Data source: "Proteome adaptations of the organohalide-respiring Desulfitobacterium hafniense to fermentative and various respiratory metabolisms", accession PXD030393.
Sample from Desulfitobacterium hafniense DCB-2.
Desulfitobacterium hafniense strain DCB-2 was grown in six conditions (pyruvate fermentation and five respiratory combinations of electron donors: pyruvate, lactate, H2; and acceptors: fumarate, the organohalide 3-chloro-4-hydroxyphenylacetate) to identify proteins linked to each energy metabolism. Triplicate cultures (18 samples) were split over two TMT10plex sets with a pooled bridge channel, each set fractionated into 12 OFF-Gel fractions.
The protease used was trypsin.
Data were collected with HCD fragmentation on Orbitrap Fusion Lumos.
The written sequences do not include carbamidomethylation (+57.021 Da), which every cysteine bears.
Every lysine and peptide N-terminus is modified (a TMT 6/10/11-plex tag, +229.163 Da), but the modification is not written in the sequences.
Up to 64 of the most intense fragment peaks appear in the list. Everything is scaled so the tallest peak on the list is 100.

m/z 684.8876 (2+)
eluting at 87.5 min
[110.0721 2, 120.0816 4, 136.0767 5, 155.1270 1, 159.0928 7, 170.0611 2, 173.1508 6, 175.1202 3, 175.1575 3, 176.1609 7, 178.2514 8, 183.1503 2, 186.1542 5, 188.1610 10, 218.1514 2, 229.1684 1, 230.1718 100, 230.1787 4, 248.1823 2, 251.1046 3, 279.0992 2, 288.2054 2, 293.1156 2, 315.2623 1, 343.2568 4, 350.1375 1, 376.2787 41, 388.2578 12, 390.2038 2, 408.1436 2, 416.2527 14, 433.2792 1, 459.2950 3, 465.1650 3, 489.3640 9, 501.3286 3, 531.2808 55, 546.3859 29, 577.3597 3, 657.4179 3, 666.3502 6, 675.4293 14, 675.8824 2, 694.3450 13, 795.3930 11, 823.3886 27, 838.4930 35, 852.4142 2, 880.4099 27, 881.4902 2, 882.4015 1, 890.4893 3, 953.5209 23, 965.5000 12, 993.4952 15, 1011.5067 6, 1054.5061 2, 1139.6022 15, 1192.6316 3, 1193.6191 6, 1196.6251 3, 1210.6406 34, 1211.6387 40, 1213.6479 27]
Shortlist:
1) WDYEGIK (almost certain, 99%)
Theoretical neutral mass: 1367.7491 Da
Precursor error: +8.4 ppm
Share of listed intensity explained: 68%
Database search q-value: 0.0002
Protein: Prokaryotic membrane lipoprotein lipid attachment site profile (Dhaf_2543, B8FUF6)
Neutral mass: 1367.761 Da
Peak assignments: imm. Y at 136.0767, imm. W at 159.0928, cleaved tag at 230.1718, DY-CO internal at 251.1046, DY internal at 279.0992, YE internal at 293.1156, YEG internal at 350.1375, y1 at 376.2787, a1 at 388.2578, DYE internal at 408.1436, b1 at 416.2527, DYEG internal at 465.1650, y2 at 489.3640, b2 at 531.2808, y3 at 546.3859, y4-H2O at 657.4179, a3 at 666.3502, y4 at 675.4293, precursor-H2O++ at 675.8824, b3 at 694.3450, a4 at 795.3930, b4 at 823.3886, y5 at 838.4930, a5 at 852.4142, b5 at 880.4099, y6 at 953.5209, a6 at 965.5000, b6 at 993.4952